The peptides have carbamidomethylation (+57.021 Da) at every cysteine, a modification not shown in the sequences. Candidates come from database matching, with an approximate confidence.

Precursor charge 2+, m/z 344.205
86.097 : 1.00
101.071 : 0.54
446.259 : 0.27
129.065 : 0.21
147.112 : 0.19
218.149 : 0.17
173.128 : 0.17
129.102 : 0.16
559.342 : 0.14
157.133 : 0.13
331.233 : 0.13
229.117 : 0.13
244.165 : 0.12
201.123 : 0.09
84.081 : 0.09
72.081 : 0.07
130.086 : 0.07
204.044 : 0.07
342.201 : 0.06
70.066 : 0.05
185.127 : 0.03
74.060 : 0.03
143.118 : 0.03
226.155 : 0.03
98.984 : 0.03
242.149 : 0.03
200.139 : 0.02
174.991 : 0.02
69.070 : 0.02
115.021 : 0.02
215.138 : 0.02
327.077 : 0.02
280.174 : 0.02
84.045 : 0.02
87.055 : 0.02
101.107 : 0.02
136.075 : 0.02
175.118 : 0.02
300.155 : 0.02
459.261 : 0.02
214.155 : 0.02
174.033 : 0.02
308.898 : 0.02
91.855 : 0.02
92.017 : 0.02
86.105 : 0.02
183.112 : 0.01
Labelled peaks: 86.097 -> imm(L/I); 101.071 -> a2; 446.259 -> y4; 129.065 -> b2; 147.112 -> y1; 218.149 -> y2; 129.102 -> y1-H2O; 559.342 -> y5; 157.133 -> internal-AI-CO; 331.233 -> y3; 229.117 -> internal-ID; 201.123 -> y2-NH3; 84.081 -> imm(K-NH3); 130.086 -> y1-NH3; 342.201 -> internal-IDL; 185.127 -> internal-AI; 242.149 -> b3; 200.139 -> y2-H2O; 280.174 -> y5^2; 101.107 -> imm(K); 300.155 -> internal-AID; 214.155 -> a3
Peptide call: GAIDLAK
Conf.: very high
Other possibilities: none
Elemental formula: C30H54N8O10
Bonds covered: 5 of 6
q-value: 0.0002
Protein match: C-1-tetrahydrofolate synthase, cytoplasmic (ADE3, P07245)
Species: Saccharomyces cerevisiae
Neutral mass: 686.395 Da
Order taken from the database: G1-A2

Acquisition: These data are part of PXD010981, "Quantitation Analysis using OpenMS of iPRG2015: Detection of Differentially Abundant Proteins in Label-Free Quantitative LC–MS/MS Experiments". Organism of origin: Saccharomyces cerevisiae. The sample: strain: S288c (ATCC 204508); material: tryptic digest of whole cells with spiked-in protein digests; spike-in mixture: sample 1. Protein digestion was performed with trypsin. The instrument was Q Exactive, and the fragmentation method was HCD.